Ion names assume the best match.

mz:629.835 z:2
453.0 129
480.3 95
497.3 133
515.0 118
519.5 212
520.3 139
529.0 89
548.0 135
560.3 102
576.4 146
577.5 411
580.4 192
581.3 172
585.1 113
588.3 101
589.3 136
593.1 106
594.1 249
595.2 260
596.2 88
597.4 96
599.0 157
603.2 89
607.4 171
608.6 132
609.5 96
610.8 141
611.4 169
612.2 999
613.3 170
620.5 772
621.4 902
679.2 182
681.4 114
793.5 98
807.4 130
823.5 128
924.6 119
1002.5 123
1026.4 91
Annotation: 679.2 y7, 1002.5 y10 +PLL, 580.4 b5, 681.4 b6 +T, 823.5 b8 +AA, 924.6 b9 +T, 577.5 b11++ +DN, 620.5 precursor-H2O++
Peptide candidates:
1) KQPLLTAATDNS (very high, 99%)
Modifications: none; Intensity explained: 25%; Observed mass: 1257.655 Da; Order not shown by the fragments: K1-Q2, P3-L5, D10-N11

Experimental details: Digestion: trypsin. How were the ions fragmented? By CID. Expect fragment mass errors of up to 0.5 m/z.